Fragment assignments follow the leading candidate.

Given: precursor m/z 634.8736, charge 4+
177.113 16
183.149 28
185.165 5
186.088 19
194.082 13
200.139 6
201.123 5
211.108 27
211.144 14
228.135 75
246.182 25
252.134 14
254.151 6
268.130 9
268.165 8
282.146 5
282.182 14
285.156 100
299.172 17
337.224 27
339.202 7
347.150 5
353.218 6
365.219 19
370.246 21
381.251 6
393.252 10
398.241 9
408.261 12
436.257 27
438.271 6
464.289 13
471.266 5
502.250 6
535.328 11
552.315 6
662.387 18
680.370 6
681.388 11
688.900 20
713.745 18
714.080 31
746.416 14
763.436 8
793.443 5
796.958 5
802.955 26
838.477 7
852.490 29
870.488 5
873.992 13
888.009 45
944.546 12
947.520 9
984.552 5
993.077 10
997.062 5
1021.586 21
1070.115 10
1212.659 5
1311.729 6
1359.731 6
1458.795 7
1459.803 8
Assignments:
- 246.182: y_2
- 393.252: y_3
- 464.289: y_4
- 793.443: y_7
- 688.900: y_12²⁺
- 746.416: y_13²⁺
- 802.955: y_14²⁺
- 852.490: y_15²⁺
- 888.009: y_16²⁺
- 944.546: y_17²⁺
- 993.077: y_18²⁺
- 662.387: y_18³⁺
- 1021.586: y_19²⁺
- 681.388: y_19³⁺
- 1070.115: y_20²⁺
- 713.745: y_20³⁺
- 228.135: b_2
- 285.156: b_3
- 398.241: b_4
- 552.315: b_6
- 211.108: b_2-NH3
- 268.130: b_3-NH3
- 200.139: a_2
- 370.246: a_4
- 183.149: internal-IP-CO
- 186.088: internal-QG
- 201.123: internal-LS
- 211.144: internal-IP
- 252.134: internal-PGP
- 268.165: internal-GIP
- 282.182: internal-PLA
- 299.172: internal-QGI
- 339.202: internal-GPLA
- 365.219: internal-IPGP
- 381.251: internal-PLAV
- 436.257: internal-PGPLA
- 471.266: internal-DKAR
- 535.328: internal-PGPLAV
- 714.080: y_20³⁺ iso1
Likeliest peptide: VQGIPGPLAVLDKARVELSEAFVK
Assignment confidence: 90%
PTMs: none
Elemental formula: C116H194N30O33
Monoisotopic mass: 2535.4425 Da
Precursor error: +9.0 ppm
Matched intensity: 79%
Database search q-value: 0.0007
Protein: Nitrate ABC transporter, integral membrane subunit (Modular protein) (nrtB, A0A0K2G9T2)
Protein's organism: Nitrospira moscoviensis
Precursor neutral mass: 2535.465 Da

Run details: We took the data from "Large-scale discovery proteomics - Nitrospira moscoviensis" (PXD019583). The sample was obtained from Nitrospira moscoviensis. The protease here was trypsin. Recorded on Q Exactive.